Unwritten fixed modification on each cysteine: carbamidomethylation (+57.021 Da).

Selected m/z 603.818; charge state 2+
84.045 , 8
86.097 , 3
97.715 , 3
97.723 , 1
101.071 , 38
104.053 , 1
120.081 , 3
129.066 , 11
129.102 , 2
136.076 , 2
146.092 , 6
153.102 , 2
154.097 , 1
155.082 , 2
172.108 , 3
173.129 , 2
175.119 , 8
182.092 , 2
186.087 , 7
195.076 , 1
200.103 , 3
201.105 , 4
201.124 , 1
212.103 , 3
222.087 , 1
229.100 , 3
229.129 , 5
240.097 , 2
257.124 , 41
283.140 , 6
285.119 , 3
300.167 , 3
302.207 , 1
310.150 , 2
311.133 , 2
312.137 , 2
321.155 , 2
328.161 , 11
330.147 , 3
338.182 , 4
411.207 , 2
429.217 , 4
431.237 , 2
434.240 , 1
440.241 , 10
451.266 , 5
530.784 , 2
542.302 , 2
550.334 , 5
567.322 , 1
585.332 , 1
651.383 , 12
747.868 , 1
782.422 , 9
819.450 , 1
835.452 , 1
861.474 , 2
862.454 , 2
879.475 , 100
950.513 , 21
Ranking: no peptide assigned
Neutral mass: 1205.621 Da

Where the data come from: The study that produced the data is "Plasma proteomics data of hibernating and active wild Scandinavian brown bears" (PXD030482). Sample source (organism): Ursus arctos arctos. Sample details: material: blood plasma (EDTA); extract: 50K MWCO filter permeate. Protease: trypsin. Instrument used: Q Exactive HF. Fragmentation used: HCD.